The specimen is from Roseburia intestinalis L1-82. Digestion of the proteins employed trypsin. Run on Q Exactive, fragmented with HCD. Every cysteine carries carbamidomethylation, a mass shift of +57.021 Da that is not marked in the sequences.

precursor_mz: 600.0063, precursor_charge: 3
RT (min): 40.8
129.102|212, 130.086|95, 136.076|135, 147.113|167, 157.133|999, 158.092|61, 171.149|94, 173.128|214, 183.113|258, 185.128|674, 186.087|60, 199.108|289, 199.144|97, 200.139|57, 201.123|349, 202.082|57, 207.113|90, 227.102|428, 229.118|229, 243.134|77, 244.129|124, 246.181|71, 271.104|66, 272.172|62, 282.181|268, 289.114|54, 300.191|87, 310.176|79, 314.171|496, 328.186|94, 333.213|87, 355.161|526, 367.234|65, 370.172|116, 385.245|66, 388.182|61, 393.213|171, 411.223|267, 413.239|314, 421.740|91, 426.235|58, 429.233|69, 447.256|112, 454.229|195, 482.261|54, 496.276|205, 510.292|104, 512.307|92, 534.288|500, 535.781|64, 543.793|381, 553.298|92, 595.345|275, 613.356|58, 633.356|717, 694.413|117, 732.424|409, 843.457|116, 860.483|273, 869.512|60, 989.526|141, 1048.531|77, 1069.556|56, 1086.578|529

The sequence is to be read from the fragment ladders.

Precursor: m/z 600.0063; charge: 3+; neutral mass: 1796.997 Da.

y-ion ladder, read starting at the C-terminus, from H2O plus a proton (19.018):
y1 147.113: +128.095 = K
y2 246.181: +99.068 = V
y3 333.213: +87.032 = S
y4 447.256: +114.043 = N
y5 534.288: +87.032 = S
y6 633.356: +99.068 = V
y7 732.424: +99.068 = V
y8 860.483: +128.059 = Q
y9 989.526: +129.043 = E
y10 1086.578: +97.052 = P
Last y ion to MH+: 711.43 = a gap, not read here

b-ion series, N-terminus onward, starting at 1.007 (a proton):
b2 185.128: +184.121 = maybe A + L/I; order not shown
b3 314.171: +129.043 = E
b4 413.239: +99.068 = V
b5 512.307: +99.068 = V
b6 613.356: +101.049 = T

Between the cleavages of b 613.356 and y 1086.578, by the precursor mass: 99.08 = V

Together the steps give <184.121>EVVTVPEQVVSNSVK, with each open stretch written as its mass.

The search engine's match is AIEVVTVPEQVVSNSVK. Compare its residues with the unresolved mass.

AI weighs 184.121, for the gap of 184.121.
Whole peptide: calculated 1796.988 Da, measured 1796.997.

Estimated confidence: 0.99
Ion assignments: {"a2": 157.133, "y6": 633.356, "b2": 185.128, "y10": 1086.578, "int PEQ": 355.161, "y5": 534.288, "b3": 314.171, "int PE": 227.102, "y7": 732.424, "y10(2+)": 543.793, "int VT": 201.123, "b4": 413.239, "int PE-28": 199.108, "b6-18": 595.345, "y8": 860.483, "int VVT-18": 282.181, "int VT-18": 183.113, "int EV": 229.118, "int VT-28": 173.128, "y1-18": 129.102, "int VPEQ": 454.229, "y1": 147.113, "y9": 989.526, "b7-18": 694.413, "y8-17": 843.457, "y4": 447.256, "int VV": 199.144, "y1-17": 130.086, "int EVV": 328.186, "int VV-28": 171.149, "b5": 512.307, "int PEQVV": 553.298, "y8-18(2+)": 421.740, "int VVT": 300.191, "y3": 333.213, "int EVV-18": 310.176, "int IE": 243.134, "y2": 246.181, "int EVVT": 429.233, "int SNS-18": 271.104, "a4": 385.245, "int VSNS": 388.182, "b6": 613.356, "int SN": 202.082, "y10-17": 1069.556, "int SNS": 289.114}